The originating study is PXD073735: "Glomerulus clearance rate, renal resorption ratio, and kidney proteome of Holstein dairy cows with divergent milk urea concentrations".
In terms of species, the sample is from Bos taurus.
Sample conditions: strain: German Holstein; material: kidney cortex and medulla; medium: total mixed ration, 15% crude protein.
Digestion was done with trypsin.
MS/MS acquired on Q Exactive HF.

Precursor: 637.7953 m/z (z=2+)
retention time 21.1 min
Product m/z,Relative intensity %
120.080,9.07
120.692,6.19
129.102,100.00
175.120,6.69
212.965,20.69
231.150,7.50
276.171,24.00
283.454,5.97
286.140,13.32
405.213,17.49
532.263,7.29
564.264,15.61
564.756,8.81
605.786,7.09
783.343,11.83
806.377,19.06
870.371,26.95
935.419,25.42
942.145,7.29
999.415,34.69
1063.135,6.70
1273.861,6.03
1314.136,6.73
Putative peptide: FKESFAEM(+15.99)NR
Conf.: 99%
Could also be: n/a
Mass error: -0.1 ppm; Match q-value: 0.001; Organism: Bos taurus; Order not shown by the fragments: F5-N9
Annotation:
999.415  y8
870.371  y7
935.419  y8-64
276.171  b2
806.377  y7-64
405.213  b3
564.264  y9^2
783.343  y6
120.080  F immonium
532.263  y9-64^2
175.120  y1